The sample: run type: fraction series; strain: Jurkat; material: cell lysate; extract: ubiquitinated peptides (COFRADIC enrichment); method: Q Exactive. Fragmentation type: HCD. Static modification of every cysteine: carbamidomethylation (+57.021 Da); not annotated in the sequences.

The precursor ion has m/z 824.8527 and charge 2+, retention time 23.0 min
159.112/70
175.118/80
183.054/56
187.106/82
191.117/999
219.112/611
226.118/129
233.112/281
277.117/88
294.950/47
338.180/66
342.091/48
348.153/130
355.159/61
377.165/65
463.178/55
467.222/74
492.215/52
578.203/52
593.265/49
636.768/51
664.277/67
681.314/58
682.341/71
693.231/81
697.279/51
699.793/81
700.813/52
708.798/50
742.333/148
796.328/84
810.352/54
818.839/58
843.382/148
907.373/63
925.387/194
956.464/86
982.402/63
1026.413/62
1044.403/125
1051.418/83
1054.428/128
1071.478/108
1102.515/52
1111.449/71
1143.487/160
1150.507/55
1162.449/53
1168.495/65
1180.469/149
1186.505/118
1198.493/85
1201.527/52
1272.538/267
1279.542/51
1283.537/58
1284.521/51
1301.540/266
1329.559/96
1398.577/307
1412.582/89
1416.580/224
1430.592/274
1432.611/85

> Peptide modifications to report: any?
No, nothing to report.

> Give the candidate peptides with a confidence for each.
  AFEDDDITHVEGSVD (99%)

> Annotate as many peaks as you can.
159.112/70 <internal SV-CO>
175.118/80 <unknown>
183.054/56 <unknown>
187.106/82 <internal SV>
191.117/999 <a2+>
219.112/611 <b2+>
226.118/129 <unknown>
233.112/281 <y2+>
277.117/88 <internal FE>
294.950/47 <unknown>
338.180/66 <internal THV>
342.091/48 <unknown>
348.153/130 <b3+>
355.159/61 <unknown>
377.165/65 <y4+>
463.178/55 <b4+>
467.222/74 <internal DITH>
492.215/52 <unknown>
578.203/52 <b5+>
593.265/49 <unknown>
636.768/51 <b11++>
664.277/67 <unknown>
681.314/58 <unknown>
682.341/71 <unknown>
693.231/81 <b6+>
697.279/51 <unknown>
699.793/81 <b13-H2O++>
700.813/52 <unknown>
708.798/50 <b13++>
742.333/148 <y7+>
796.328/84 <unknown>
810.352/54 <unknown>
818.839/58 <unknown>
843.382/148 <y8+>
907.373/63 <b8+>
925.387/194 <unknown>
956.464/86 <y9+>
982.402/63 <unknown>
1026.413/62 <b9-H2O+>
1044.403/125 <b9+>
1051.418/83 <unknown>
1054.428/128 <unknown>
1071.478/108 <y10+>
1102.515/52 <unknown>
1111.449/71 <unknown>
1143.487/160 <b10+>
1150.507/55 <unknown>
1162.449/53 <unknown>
1168.495/65 <y11-H2O+>
1180.469/149 <unknown>
1186.505/118 <y11+>
1198.493/85 <unknown>
1201.527/52 <unknown>
1272.538/267 <b11+>
1279.542/51 <unknown>
1283.537/58 <y12-H2O+>
1284.521/51 <unknown>
1301.540/266 <y12+>
1329.559/96 <b12+>
1398.577/307 <b13-H2O+>
1412.582/89 <y13-H2O+>
1416.580/224 <b13+>
1430.592/274 <y13+>
1432.611/85 <unknown>

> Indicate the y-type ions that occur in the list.
y2, y4, y7, y8, y9, y10, y11, y12 and y13.

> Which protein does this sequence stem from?
Obg-like ATPase 1 (OLA1, Q9NTK5), residues 126 to 140.